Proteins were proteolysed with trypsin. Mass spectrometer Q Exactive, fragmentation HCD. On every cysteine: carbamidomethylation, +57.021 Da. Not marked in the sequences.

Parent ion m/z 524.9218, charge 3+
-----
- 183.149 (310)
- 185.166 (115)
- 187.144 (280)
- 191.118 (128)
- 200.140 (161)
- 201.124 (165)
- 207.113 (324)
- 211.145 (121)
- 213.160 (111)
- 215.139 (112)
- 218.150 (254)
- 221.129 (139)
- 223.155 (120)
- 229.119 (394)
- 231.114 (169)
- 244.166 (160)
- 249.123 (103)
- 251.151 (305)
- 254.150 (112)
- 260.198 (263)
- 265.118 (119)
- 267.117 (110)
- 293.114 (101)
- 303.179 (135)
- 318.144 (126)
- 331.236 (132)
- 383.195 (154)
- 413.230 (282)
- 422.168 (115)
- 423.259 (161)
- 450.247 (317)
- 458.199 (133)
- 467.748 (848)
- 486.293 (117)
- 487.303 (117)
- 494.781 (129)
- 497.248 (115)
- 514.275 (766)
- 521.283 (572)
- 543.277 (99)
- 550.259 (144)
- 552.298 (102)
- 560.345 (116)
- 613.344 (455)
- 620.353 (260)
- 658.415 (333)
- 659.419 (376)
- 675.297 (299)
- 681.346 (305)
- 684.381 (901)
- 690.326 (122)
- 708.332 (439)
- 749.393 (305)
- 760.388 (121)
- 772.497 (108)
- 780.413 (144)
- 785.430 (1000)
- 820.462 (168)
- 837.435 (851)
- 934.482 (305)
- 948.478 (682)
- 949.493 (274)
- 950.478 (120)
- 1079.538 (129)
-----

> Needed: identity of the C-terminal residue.
R (arginine).

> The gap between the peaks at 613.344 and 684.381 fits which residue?
The two peaks differ by 71.037; this matches alanine (A), residue mass 71.037.

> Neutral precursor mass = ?
The m/z less the proton mass (1.00728), all multiplied by 3, is 1571.744 Da.

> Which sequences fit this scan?
SSFTAMYTAVTTHR, probability 99%

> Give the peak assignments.
| m/z | ion |
|---|---|
| 413.230 | y3 |
| 497.248 | y4-NH3 |
| 514.275 | y4 |
| 613.344 | y5 |
| 684.381 | y6 |
| 785.430 | y7 |
| 1079.538 | y9 |
Looks chimeric with: HLPSDTGIEVAFAGR (3+), giving b2 251.151, y3 303.179, y4 450.247, y5 521.283, y6 620.353, b7 708.332, y7 749.393